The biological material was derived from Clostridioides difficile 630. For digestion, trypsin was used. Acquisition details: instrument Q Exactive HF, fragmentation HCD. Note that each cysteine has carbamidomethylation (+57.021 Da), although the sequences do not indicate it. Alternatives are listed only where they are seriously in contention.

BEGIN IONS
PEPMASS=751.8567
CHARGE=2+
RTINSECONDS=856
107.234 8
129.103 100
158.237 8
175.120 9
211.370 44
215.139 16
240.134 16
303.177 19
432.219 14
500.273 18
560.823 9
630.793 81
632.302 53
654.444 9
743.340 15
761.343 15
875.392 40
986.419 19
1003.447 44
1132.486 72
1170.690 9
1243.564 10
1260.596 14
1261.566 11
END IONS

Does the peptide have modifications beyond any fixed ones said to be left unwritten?
None.

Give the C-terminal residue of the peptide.
Arginine, R.

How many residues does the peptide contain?
12 amino acid residues.

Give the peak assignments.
[(175.120, "y1"), (303.177, "y2"), (432.219, "y3"), (632.302, "y5"), (761.343, "y6"), (875.392, "y7"), (1003.447, "y8"), (1132.486, "y9"), (1260.596, "y10"), (630.793, "y10^2"), (500.273, "b4"), (986.419, "y8-NH3"), (1243.564, "y10-NH3"), (215.139, "a2"), (743.340, "parent-NH3^2")]

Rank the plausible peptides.
* LEKEQNEAEEQR (99%)

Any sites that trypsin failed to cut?
1, on the C-terminal side of K3.